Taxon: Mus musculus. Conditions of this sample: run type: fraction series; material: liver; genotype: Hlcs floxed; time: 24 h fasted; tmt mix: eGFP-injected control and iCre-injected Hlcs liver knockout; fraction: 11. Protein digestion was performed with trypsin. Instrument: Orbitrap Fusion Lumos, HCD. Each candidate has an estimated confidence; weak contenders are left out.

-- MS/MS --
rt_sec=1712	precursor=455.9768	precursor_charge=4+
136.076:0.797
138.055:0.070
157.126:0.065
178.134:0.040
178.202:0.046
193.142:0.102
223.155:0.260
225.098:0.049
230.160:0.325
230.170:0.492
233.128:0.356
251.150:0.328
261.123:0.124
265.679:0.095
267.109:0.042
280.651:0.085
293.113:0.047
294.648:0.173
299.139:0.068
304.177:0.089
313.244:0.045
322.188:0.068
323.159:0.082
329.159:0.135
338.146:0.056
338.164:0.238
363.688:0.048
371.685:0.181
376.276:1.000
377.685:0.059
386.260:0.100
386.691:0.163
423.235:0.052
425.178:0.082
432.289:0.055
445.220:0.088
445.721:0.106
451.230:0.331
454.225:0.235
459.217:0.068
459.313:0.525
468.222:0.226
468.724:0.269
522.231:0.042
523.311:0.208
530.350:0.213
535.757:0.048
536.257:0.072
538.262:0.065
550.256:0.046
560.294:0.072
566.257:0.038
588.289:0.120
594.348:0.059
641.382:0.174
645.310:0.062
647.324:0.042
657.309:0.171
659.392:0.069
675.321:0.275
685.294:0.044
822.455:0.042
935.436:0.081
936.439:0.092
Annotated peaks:
376.276,y1
523.311,y2
594.348,y3
251.150,b2
322.188,b3
451.230,b4
588.289,b5
294.648,b5 2+
675.321,b6
338.164,b6 2+
386.691,b7 2+
935.436,b8
468.222,b8 2+
459.313,y2-CH4SO
530.350,y3-CH4SO
659.392,y4-CH4SO
822.455,y5-CH4SO
304.177,b3-H2O
657.309,b6-H2O
329.159,b6-H2O 2+
377.685,b7-H2O 2+
459.217,b8-H2O 2+
223.155,a2
423.235,a4
560.294,a5
647.324,a6
225.098,int HS
233.128,int PY-CO
261.123,int PY
267.109,int EH
293.113,int YE
338.146,int AEH
425.178,int AEHS
136.076,immonium Y
230.170,whole tag
468.724,b8 2+ iso1
936.439,b8 iso1
Assignment: HLAEHSPYYEAM(ox)K(tmt), probability 99%
Mods: oxidation on M12 and a TMT 6/10/11-plex tag on K13; Molecular formula: C79[13C]4H122N19[15N]O24S; Calculated mass: 1819.8766 Da; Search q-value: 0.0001; From protein: Heat shock protein 75 kDa, mitochondrial (Trap1, Q9CQN1); Organism: Mus musculus; Order not shown by the fragments: H1-L2, Y9-E10